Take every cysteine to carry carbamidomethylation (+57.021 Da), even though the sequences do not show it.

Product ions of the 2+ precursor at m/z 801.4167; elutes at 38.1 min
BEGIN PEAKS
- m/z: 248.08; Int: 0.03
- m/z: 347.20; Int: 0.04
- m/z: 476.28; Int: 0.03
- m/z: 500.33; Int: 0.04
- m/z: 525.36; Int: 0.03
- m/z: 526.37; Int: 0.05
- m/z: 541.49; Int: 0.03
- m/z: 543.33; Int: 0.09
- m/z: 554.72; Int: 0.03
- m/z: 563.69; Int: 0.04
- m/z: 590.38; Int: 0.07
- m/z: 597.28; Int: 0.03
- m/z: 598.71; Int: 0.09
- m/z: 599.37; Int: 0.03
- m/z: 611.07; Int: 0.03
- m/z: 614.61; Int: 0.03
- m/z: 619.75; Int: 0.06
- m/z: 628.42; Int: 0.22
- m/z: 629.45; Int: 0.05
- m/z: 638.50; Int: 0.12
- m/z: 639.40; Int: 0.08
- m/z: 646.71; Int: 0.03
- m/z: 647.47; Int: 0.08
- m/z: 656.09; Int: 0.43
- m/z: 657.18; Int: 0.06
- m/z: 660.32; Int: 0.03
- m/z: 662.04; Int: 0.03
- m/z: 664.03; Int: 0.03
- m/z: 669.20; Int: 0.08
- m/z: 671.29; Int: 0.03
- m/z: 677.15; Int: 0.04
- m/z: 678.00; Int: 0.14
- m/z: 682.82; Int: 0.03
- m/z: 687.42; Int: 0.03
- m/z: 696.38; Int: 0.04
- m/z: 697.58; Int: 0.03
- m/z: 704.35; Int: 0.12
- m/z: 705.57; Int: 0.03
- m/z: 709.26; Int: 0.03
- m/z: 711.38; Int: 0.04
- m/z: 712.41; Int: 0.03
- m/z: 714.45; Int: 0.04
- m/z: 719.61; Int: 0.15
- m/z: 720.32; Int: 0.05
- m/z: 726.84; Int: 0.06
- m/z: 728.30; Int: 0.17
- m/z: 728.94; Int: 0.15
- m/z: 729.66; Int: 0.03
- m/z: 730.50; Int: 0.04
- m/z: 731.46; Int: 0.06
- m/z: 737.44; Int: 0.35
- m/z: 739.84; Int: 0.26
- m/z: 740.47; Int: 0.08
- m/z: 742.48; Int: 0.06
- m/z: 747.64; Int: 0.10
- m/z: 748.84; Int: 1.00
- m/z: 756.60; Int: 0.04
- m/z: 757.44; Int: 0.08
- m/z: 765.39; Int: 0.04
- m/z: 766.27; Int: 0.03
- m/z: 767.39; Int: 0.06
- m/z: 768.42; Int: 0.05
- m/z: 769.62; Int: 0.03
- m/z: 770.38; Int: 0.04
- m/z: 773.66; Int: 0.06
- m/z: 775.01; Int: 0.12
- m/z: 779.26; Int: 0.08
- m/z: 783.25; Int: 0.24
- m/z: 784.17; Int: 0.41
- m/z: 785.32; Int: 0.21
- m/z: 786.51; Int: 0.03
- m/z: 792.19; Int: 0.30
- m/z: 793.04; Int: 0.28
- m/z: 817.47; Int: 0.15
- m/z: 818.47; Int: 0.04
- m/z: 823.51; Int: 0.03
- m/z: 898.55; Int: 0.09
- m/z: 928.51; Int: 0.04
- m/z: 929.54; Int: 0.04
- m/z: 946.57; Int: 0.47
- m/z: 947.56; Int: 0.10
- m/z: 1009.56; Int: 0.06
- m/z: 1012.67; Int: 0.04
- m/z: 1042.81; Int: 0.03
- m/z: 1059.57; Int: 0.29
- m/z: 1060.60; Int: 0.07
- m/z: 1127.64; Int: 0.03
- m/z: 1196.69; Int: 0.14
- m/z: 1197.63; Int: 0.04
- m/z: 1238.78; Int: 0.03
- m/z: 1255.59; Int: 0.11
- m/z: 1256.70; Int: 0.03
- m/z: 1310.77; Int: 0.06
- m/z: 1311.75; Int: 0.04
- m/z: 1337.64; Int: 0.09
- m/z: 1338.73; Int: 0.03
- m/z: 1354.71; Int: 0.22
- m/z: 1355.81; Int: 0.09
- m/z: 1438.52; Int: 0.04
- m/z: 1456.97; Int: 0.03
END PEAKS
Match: KYNHIELNNEVTK (0.99)
Bonds covered: 11 of 12 | Organism: Staphylococcus aureus | Measured neutral mass: 1600.819 Da | Order not shown by the fragments: T12-K13
Assignments: 248.08 y2, 347.20 y3, 476.28 y4, 590.38 y5, 704.35 y6, 817.47 y7, 946.57 y8, 1059.57 y9, 1196.69 y10, 598.71 y10++, 1310.77 y11, 656.09 y11++, 737.44 y12++, 543.33 b4, 898.55 b7, 1012.67 b8, 1255.59 b10, 1354.71 b11, 678.00 b11++, 687.42 y6-NH3, 928.51 y8-H2O, 525.36 b4-H2O, 526.37 b4-NH3, 767.39 b6-H2O, 1337.64 b11-NH3, 757.44 a6, 628.42 a5 or b10++, 728.30 b12++ or y12-H2O++, 792.19 p-H2O++, 818.47 y7 isotope, 947.56 y8 isotope, 1060.60 y9 isotope, 1197.63 y10 isotope, 1256.70 b10 isotope, 1311.75 y11 isotope, 1338.73 b11-NH3 isotope, 1355.81 b11 isotope

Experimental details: Organism(s): Staphylococcus aureus subsp. aureus str. Newman. Digest: trypsin. Fragmentation | CID. Low-resolution MS/MS; allow 0.5 m/z on fragment masses.